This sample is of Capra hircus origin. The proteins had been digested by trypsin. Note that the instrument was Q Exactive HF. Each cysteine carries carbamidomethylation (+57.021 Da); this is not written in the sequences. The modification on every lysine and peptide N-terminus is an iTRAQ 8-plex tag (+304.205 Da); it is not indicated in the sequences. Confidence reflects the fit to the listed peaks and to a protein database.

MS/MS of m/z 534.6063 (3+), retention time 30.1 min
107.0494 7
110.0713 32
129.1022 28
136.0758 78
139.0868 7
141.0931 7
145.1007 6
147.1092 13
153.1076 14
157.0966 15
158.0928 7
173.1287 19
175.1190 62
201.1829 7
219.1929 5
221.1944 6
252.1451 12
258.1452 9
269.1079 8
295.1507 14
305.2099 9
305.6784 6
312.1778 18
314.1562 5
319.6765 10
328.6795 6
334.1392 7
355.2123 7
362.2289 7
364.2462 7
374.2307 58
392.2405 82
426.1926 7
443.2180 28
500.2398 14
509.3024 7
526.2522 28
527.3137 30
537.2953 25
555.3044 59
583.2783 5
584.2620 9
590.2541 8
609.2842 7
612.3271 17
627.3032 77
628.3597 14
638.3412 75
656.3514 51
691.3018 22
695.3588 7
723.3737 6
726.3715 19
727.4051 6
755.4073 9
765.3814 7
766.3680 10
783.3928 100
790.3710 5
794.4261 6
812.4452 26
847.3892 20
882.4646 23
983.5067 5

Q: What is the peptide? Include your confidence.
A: SYTVGVTM[+15.9949]MHR (prob. 0.99)

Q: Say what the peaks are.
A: 175.1190 y1, 312.1778 y2, 443.2180 y3, 590.2541 y4, 691.3018 y5, 790.3710 y6, 847.3892 y7, 392.2405 b1, 555.3044 b2, 656.3514 b3, 812.4452 b5, 158.0928 y1-NH3, 295.1507 y2-NH3, 426.1926 y3-NH3, 526.2522 y4-CH4SO, 627.3032 y5-CH4SO, 726.3715 y6-CH4SO, 783.3928 y7-CH4SO, 882.4646 y8-CH4SO, 983.5067 y9-CH4SO, 537.2953 b2-H2O, 638.3412 b3-H2O, 364.2462 a1, 527.3137 a2, 628.3597 a3, 129.1022 int. VG-CO, 157.0966 int. VG, 258.1452 int. TVG, 269.1079 int. MH, 110.0713 imm. H, 136.0758 imm. Y, 305.2099 whole tag

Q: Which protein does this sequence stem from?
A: Serpin H1 (A0A8C2P708), residues 297 to 307; number of other genes with the same peptide: 4.